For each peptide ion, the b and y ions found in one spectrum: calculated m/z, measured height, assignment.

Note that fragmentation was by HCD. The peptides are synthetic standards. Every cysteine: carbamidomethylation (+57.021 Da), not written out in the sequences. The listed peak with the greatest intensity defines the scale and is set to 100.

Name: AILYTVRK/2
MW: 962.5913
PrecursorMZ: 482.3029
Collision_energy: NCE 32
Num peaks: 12
147.1128 1 y1
185.1284 55 b2
298.2125 12 b3
303.2139 3 y2
333.7003 6 y5^2
390.2423 26 y6^2
402.2823 6 y3
446.7844 5 y7^2
503.3300 48 y4
666.3933 90 y5
779.4774 100 y6
892.5615 1 y7

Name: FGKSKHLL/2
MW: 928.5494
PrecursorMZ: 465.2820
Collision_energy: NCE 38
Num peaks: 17
132.1019 21 y1
205.0972 28 b2
245.1860 41 y2
333.1921 20 b3
343.1927 17 b6^2
363.2371 19 y6^2
382.2449 100 y3
391.7478 36 y7^2
399.7347 18 b7^2
420.2242 30 b4
510.3398 17 y4
548.3191 24 b5
597.3719 52 y5
685.3780 16 b6
725.4669 13 y6
782.4883 34 y7
798.4621 3 b7

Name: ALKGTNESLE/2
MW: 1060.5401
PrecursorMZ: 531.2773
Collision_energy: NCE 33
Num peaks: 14
148.0604 100 y1
185.1284 17 b2
261.1445 44 y2
313.2234 3 b3
348.1765 3 y3
357.6927 7 b7^2
370.2449 4 b4
401.2087 5 b8^2
471.2926 9 b5
585.3355 16 b6
714.3781 28 b7
801.4101 51 b8
877.4261 21 y8
914.4942 13 b9